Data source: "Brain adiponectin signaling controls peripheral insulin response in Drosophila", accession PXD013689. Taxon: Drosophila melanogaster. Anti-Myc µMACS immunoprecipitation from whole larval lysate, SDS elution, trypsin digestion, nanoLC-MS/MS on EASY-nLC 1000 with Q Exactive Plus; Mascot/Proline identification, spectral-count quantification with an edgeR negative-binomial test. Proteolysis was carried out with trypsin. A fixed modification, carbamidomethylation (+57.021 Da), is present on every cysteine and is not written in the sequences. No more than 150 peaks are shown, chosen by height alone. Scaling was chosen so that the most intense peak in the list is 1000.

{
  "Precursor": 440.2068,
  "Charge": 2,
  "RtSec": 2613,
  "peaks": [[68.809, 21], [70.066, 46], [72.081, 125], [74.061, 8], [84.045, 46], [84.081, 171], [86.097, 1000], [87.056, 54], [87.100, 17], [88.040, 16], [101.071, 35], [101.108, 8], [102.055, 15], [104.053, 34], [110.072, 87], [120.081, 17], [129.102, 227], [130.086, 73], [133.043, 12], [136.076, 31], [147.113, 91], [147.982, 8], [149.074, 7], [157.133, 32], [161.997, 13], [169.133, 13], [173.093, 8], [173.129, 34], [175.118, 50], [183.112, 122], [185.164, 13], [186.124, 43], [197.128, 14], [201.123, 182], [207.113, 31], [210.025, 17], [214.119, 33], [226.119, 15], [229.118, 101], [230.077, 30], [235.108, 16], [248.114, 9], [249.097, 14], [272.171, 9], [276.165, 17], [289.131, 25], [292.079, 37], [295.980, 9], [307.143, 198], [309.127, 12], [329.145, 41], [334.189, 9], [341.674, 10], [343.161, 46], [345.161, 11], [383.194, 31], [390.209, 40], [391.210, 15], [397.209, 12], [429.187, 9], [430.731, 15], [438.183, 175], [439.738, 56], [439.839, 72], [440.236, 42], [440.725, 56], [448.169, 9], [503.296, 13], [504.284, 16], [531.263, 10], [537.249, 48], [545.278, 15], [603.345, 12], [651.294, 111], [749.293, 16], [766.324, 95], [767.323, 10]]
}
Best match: LDNVMCK 99%
Mods: only the fixed ones; Error: +0.0 ppm; Explained intensity: 71%; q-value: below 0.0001; Observed mass: 878.399 Da
Identified fragments: imm. L/I 86.097; y1-H2O 129.102; y2 307.143; a2 201.123; y3 438.183; imm. K-NH3 84.081; imm. V 72.081; y5 651.294; b2 229.118; y6 766.324; y1 147.113; y1-NH3 130.086; imm. N 87.056; y4 537.249; b3 343.161; internal-NV-CO 186.124; internal-DNV 329.145; internal-MC 292.079; imm. M 104.053; internal-NV 214.119; internal-DN 230.077; y2-H2O 289.131; imm. L/I iso1 87.100; imm. D 88.040; y6-NH3 749.293; imm. C(cam) 133.043; internal-NVM 345.161; y6 iso1 767.323; imm. K 101.108